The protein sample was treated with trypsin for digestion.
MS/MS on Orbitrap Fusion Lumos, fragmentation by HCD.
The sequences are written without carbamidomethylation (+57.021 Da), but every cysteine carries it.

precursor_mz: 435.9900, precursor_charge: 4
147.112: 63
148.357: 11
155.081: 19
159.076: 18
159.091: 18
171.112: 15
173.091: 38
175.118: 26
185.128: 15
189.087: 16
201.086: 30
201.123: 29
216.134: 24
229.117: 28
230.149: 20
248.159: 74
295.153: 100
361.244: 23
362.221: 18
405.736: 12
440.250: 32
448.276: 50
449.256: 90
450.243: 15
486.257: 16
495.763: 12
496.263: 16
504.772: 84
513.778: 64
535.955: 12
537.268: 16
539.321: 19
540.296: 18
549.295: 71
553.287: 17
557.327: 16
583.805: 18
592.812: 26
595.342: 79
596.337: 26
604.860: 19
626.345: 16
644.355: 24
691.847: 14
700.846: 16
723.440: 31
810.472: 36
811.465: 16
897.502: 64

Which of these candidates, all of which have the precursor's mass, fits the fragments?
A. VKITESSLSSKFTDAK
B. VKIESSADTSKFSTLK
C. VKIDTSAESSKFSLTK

VKIDTSAESSKFSLTK, choice C. The counts of b and y ions that match are 3 for A, 14 for B and 17 for C.

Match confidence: 99%
Explained peaks:
147.112  y1
159.076  SA internal
173.091  AE-CO internal
189.087  TS internal
201.086  AE internal
201.123  SL internal
216.134  SK internal
229.117  ID internal
230.149  y2-H2O
248.159  y2
361.244  y3
362.221  y6^2
405.736  y7^2
440.250  y8-H2O^2
448.276  y4
449.256  y8^2
504.772  y9-H2O^2
513.778  y9^2
539.321  b5-H2O
540.296  b5-NH3
549.295  y10^2
557.327  b5
583.805  y11-H2O^2
592.812  y11^2
595.342  y5
626.345  b6-H2O
644.355  b6
691.847  y13-H2O^2
700.846  y13^2
723.440  y6
810.472  y7
897.502  y8